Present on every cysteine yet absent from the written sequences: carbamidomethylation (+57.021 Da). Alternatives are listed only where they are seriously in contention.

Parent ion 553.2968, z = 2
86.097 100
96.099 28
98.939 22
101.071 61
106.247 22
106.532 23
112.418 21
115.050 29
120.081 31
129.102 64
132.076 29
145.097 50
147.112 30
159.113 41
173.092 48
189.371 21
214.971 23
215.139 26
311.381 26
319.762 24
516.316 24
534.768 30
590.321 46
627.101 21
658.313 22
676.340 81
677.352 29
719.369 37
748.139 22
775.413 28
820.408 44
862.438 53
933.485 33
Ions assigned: 86.097 imm L/I | 101.071 imm Q | 145.097 a2 | 173.092 b2 | 590.321 y5 | 719.369 y6 | 820.408 y7 | 933.485 y8
ID: TALTESIQSR (confidence 90%)
Mods: none
Molecular formula: C45H80N14O18
Precursor mass error: +1.4 ppm
Matched intensity: 35%
Organism: Aspergillus brasiliensis
Residues whose order the peaks leave open: T1-A2, S6-R10

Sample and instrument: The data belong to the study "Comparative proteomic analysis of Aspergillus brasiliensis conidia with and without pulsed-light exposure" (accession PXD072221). Sample from Aspergillus brasiliensis CBS 101740. Conditions of this sample: strain: CBS 101740; material: conidia; treatment: pulsed light; dose: 1.24 J/cm2. The proteins had been digested by trypsin. Which instrument? Q Exactive HF.